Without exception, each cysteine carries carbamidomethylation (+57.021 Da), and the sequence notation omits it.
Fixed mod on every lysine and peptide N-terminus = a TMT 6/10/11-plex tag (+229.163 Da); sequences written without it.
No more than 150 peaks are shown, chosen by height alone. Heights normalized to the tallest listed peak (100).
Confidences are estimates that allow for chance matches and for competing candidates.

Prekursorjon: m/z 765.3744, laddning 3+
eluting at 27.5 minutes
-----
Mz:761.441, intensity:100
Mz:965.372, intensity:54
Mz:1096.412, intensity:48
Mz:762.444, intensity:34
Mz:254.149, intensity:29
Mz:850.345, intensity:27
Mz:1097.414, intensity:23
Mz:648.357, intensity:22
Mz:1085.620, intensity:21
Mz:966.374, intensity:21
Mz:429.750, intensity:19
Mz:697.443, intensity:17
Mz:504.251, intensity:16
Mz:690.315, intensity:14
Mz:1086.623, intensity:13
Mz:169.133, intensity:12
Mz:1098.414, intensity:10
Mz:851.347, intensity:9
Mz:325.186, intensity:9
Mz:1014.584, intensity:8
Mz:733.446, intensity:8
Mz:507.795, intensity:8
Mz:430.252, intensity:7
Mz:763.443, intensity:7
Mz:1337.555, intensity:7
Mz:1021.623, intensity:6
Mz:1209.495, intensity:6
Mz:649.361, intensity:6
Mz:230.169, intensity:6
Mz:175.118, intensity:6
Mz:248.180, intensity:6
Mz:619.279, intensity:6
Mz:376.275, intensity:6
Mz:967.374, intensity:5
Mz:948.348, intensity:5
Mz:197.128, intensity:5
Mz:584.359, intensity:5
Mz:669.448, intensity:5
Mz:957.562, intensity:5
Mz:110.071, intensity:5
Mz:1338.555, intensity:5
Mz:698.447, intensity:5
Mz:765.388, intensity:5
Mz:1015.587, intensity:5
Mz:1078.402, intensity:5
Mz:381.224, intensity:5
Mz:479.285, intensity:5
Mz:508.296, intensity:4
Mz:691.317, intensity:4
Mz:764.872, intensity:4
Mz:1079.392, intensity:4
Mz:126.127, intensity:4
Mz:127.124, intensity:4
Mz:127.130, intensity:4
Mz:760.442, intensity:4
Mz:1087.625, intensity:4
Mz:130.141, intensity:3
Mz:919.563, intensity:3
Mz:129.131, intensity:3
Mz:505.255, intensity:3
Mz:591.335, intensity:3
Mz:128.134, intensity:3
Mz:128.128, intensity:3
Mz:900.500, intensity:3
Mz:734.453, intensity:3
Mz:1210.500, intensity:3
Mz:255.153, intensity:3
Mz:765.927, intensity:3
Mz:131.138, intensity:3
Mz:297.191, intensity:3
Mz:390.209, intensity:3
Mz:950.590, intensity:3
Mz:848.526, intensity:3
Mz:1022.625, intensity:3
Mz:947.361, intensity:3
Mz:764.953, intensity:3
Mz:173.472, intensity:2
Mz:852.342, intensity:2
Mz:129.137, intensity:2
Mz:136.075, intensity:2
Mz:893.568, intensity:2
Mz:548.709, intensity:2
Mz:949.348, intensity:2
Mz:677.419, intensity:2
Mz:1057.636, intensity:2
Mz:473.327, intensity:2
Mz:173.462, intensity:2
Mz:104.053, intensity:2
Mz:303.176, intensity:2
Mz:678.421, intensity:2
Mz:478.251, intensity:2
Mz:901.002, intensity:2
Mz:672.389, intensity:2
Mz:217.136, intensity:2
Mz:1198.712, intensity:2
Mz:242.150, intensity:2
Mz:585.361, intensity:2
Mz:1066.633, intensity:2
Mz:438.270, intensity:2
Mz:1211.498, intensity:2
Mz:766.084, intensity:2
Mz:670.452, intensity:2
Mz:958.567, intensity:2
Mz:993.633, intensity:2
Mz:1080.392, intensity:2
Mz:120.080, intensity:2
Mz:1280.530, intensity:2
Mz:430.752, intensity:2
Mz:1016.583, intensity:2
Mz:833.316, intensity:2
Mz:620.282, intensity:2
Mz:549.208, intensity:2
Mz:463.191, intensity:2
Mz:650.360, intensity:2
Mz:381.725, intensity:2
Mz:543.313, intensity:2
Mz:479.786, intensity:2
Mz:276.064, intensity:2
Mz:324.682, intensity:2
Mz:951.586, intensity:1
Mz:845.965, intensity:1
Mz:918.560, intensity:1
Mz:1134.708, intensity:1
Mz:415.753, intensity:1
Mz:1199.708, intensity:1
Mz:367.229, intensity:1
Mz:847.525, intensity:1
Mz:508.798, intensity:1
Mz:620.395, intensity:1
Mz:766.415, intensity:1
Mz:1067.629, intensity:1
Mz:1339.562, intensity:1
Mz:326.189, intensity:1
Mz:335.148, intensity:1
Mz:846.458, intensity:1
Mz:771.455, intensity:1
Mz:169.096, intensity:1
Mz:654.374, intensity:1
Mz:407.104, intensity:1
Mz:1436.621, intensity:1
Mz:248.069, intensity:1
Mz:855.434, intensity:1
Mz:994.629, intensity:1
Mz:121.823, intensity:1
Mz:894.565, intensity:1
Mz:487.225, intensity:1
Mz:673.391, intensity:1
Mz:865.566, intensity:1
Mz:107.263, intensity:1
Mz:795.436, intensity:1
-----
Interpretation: M(ox)TLGLPVGAIMN(deam)CADNSGAR
Probability: 0.99
Mods: oxidation on M1 and deamidation on N12; Calculated mass: 2293.1068 Da; Mass error: -2.3 ppm; Bond coverage: 17 of 19; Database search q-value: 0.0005; Source protein: 60S ribosomal protein l23-like protein (CTHT_0074440, G0SI44); Location: 15-34; Protein's organism: Chaetomium thermophilum; Precursor neutral mass: 2293.101 Da; Stretches of unproven order: M1-T2, G18-A19
Peaks accounted for: 175.118 is y1 +R, 303.176 is y3 +GA, 390.209 is y4 +S, 504.251 is y5 +N, 619.279 is y6 +D, 690.315 is y7 +A, 850.345 is y8 +C, 965.372 is y9 +N(deam), 1096.412 is y10 +M, 548.709 is y10^2+, 1209.495 is y11 +I, 1280.530 is y12 +A, 1337.555 is y13 +G, 1436.621 is y14 +V, 478.251 is b2 +M(ox)T, 591.335 is b3 +L, 648.357 is b4 +G, 761.441 is b5 +L, 957.562 is b7 +PV, 1014.584 is b8 +G, 1085.620 is b9 +A, 1198.712 is b10 +I, 487.225 is y5-NH3, 833.316 is y8-NH3, 947.361 is y9-H2O, 948.348 is y9-NH3, 1078.402 is y10-H2O, 584.359 is b4-CH4SO, 697.443 is b5-CH4SO, 893.568 is b7-CH4SO, 950.590 is b8-CH4SO, 1021.623 is b9-CH4SO, 1134.708 is b10-CH4SO, 733.446 is a5, 169.133 is int. PV-CO, 197.128 is int. PV, 242.150 is int. GAI, 248.069 is int. N(deam)C-CO, 254.149 is int. PVG, 276.064 is int. N(deam)C, 325.186 is int. PVGA, 407.104 is int. MN(deam)C, 438.270 is int. PVGAI, 104.053 is Imm-M, 230.169 is tag ion, 126.127 is reporter ion, 127.124 is reporter ion, 127.130 is reporter ion, 128.128 is reporter ion, 128.134 is reporter ion, 129.131 is reporter ion, 129.137 is reporter ion, 130.141 is reporter ion, 131.138 is reporter ion, 255.153 is int. PVG isotope, 326.189 is int. PVGA isotope, 505.255 is y5 isotope, 549.208 is y10^2+ isotope, 585.361 is b4-CH4SO isotope, 620.282 is y6 isotope, 649.361 is b4 isotope, 650.360 is b4 2nd isotope, 691.317 is y7 isotope, 698.447 is b5-CH4SO isotope, 734.453 is a5 isotope, 762.444 is b5 isotope, 763.443 is b5 2nd isotope, 851.347 is y8 isotope, 852.342 is y8 2nd isotope, 894.565 is b7-CH4SO isotope, 949.348 is y9-NH3 isotope, 951.586 is b8-CH4SO isotope, 958.567 is b7 isotope, 966.374 is y9 isotope, 967.374 is y9 2nd isotope, 1015.587 is b8 isotope, 1016.583 is b8 2nd isotope, 1022.625 is b9-CH4SO isotope, 1086.623 is b9 isotope, 1087.625 is b9 2nd isotope, 1097.414 is y10 isotope, 1098.414 is y10 2nd isotope, 1199.708 is b10 isotope, 1210.500 is y11 isotope, 1211.498 is y11 2nd isotope, 1338.555 is y13 isotope, 1339.562 is y13 2nd isotope

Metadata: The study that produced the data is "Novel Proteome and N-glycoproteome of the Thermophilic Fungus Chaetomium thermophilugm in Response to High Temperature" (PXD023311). The sample originates from Thermochaetoides thermophila. Experimental condition: strain: CGMCC 3.17990; material: mycelium; medium: CCM medium; time: 3 days growth; temperature: 30, 50 and 55 °C mixed in one TMT set; fraction: 6. Proteolytic enzyme: trypsin. These are HCD spectra acquired on Q Exactive Plus.